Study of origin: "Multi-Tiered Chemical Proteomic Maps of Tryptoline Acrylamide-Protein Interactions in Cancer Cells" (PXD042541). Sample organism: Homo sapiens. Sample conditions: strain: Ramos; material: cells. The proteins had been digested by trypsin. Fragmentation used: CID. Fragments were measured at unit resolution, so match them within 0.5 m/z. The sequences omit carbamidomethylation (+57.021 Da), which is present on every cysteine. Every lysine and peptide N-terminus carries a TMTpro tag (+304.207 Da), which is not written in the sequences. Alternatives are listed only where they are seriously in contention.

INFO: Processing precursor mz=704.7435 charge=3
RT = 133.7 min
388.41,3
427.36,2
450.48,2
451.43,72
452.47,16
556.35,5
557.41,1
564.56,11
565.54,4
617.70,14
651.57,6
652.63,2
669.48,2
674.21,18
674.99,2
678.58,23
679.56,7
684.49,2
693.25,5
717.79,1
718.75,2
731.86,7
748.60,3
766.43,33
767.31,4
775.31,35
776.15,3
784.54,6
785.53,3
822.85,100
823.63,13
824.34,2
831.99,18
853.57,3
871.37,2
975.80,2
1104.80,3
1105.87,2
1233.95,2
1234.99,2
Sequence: M[Oxidation]IIPSLEELDSLK
Confidence in the match: 99%
Mods: oxidation on M1 | Elemental formula: C82[13C]14H164N16[15N]4O29S | Precursor error: +2.0 ppm | Source protein: Nucleolar and spindle-associated protein 1 (NUSAP1, Q9BXS6)
Ion assignments: 451.43 [y(1)]; 564.56 [y(2)]; 651.57 [y(3)]; 678.58 [b(3)]; 388.41 [b(4)(2+)]; 975.80 [b(6)]; 1104.80 [b(7)]; 617.70 [b(8)(2+)]; 674.21 [b(9)(2+)]; 775.31 [b(11)(2+)]; 748.60 [y(4)-18]; 822.85 [b(12)-18(2+) or y(12)-17(2+)]; 652.63 [y(3) 13C]; 679.56 [b(3) 13C]; 1105.87 [b(7) 13C]